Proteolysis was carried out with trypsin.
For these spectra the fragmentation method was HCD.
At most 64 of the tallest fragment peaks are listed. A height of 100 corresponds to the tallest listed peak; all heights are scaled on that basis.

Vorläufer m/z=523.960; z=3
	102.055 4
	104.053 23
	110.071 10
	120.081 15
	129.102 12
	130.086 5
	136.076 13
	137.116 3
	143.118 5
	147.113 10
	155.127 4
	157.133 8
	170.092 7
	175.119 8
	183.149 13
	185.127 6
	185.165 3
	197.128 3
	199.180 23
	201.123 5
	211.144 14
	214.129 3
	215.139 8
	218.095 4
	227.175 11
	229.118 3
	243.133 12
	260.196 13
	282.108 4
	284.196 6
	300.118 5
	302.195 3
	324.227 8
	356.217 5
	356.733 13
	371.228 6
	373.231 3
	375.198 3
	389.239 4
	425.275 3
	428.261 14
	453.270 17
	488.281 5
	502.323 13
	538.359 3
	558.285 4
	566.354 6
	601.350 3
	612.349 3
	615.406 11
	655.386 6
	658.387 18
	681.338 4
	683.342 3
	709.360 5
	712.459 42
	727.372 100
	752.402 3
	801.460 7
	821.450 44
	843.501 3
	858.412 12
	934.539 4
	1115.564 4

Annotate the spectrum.
147.113 is y1 | 260.196 is y2 | 389.239 is y3 | 502.323 is y4 | 615.406 is y5 | 712.459 is y6 | 356.733 is y6 2+ | 843.501 is y7 | 214.129 is b2 | 428.261 is b4 | 612.349 is b6 | 727.372 is b7 | 858.412 is b8 | 129.102 is y1-H2O | 130.086 is y1-NH3 | 371.228 is y3-H2O | 709.360 is b7-H2O | 183.149 is PL-CO internal | 197.128 is LT-H2O internal | 199.180 is LL-CO internal | 211.144 is PL internal | 215.139 is LT internal | 227.175 is LL internal | 243.133 is LE internal | 282.108 is PSD-H2O internal | 300.118 is PSD internal | 324.227 is PLL internal | 356.217 is LLE internal | 453.270 is PLLE internal | 566.354 is PLLEL internal | 102.055 is immonium E | 104.053 is immonium M

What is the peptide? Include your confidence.
GRLTPSDMPLLELK
Match confidence: secure

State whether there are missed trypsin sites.
It contains 1, located after R2.